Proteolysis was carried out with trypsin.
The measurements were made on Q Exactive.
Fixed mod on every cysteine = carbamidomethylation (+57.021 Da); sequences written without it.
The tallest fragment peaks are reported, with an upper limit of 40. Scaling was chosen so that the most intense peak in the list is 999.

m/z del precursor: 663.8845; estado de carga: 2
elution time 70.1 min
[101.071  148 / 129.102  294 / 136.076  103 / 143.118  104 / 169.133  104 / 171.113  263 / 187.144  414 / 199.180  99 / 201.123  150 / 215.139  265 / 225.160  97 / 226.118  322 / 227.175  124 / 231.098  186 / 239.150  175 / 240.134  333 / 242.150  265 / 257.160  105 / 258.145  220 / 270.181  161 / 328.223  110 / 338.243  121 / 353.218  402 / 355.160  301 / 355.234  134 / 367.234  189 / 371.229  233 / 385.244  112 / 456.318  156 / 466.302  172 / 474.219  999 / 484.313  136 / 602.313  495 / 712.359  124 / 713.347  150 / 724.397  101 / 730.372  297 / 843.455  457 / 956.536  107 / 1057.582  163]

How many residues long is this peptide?
Length: 12 residues.

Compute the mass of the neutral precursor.
1325.754 Da, found by subtracting 1.00728 from the m/z and multiplying the difference by 2.

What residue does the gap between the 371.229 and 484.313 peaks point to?
The gap amounts to 113.084; the matching residue is leucine or isoleucine (L/I) at residue mass 113.084.

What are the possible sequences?
LGVTLLQKPQET
ID confidence: confident, 99%

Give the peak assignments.
101.071	Q immonium
143.118	a2
171.113	b2
187.144	TL-CO internal
199.180	LL-CO internal
201.123	VT internal
215.139	TL internal
226.118	PQ internal
227.175	LL internal
231.098	y2-H2O
240.134	GVT-H2O internal
242.150	LQ internal
257.160	QK internal
258.145	GVT internal
270.181	b3
328.223	TLL internal
353.218	b4-H2O
355.160	PQE internal
355.234	LLQ internal
371.229	b4
456.318	a5
466.302	b5-H2O
474.219	y4
484.313	b5
602.313	y5
712.359	y6-H2O
713.347	y6-NH3
730.372	y6
843.455	y7
956.536	y8
1057.582	y9